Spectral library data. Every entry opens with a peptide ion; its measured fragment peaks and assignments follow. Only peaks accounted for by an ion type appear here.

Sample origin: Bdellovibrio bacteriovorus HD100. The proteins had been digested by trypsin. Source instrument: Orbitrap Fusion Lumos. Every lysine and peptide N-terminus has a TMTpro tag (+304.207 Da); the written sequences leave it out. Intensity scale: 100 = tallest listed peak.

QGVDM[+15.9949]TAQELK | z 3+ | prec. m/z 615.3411
200.10 5 internal AQ
258.11 8 internal QE
263.07 14 internal DM[+15.9949]
305.21 17 tag ion
329.15 4 internal AQE
402.25 11 y4-H2O++
433.27 34 b1
451.32 100 y1
490.29 33 b2
561.37 19 a3
564.40 66 y2
589.36 70 b3
675.44 6 y3-H2O
693.45 35 y3
704.39 84 b4
787.43 8 b5-CH4SO
803.49 7 y4-H2O
804.48 16 y4-NH3
821.50 23 y4
851.42 15 b5
934.46 6 b6-H2O
952.47 8 b6
1023.51 10 b7
Conf.: near certain, 99%